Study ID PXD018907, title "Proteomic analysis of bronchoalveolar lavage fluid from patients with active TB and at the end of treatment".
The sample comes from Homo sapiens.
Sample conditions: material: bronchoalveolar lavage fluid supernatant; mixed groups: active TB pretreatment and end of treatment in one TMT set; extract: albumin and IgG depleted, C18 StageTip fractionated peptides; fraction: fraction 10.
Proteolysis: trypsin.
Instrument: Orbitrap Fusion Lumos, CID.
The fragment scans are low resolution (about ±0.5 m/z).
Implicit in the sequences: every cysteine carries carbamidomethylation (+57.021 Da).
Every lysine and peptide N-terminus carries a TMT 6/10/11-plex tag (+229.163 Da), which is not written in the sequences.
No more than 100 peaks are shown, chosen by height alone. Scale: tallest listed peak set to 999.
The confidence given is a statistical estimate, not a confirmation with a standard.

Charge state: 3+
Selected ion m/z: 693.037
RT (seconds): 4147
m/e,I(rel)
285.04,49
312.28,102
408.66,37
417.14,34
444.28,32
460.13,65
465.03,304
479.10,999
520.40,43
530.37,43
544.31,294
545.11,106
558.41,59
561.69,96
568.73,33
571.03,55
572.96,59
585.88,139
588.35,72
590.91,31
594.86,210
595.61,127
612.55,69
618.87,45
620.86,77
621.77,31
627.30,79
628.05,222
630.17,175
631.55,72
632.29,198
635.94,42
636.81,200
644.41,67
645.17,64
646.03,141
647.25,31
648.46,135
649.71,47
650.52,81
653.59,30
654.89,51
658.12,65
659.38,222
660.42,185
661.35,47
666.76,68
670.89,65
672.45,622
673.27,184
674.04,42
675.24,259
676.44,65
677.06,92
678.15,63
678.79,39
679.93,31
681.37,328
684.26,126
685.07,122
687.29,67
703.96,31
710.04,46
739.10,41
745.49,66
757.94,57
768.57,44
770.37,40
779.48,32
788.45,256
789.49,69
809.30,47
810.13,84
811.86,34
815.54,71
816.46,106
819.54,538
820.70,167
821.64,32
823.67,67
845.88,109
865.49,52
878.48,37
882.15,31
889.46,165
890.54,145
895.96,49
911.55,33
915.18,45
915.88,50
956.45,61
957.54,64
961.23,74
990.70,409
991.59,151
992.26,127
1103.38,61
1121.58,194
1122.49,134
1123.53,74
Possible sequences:
- TIVEFHMTTEAQATIR (confidence 0.99)
PTMs: only the fixed ones | Molecular formula: C88[13C]4H150N23[15N]O28S | Theoretical neutral mass: 2076.0877 Da | Share of listed intensity explained: 45% | From protein: BPI fold-containing family B member 1 (BPIFB1, Q8TDL5) | Location: 127-142 | Measured neutral mass: 2076.089 Da | Residues whose order the peaks leave open: T1-I2, V3-E4, Q12-R16
Identified fragments: y(5) (588.35), y(6) (659.38), y(7) (788.45), y(8) (889.46), y(9) (990.70), y(10) (1121.58), y(10)^2 (561.69), y(11)^2 (630.17), b(2) (444.28), b(4) (672.45), b(5) (819.54), b(6)^2 (479.10), b(7)^2 (544.31), b(8)^2 (594.86), b(8)-H2O^2 (585.88), b(4) iso1 (673.27), y(7) iso1 (789.49), b(5) iso1 (820.70), y(9) iso1 (991.59), y(10) iso1 (1122.49)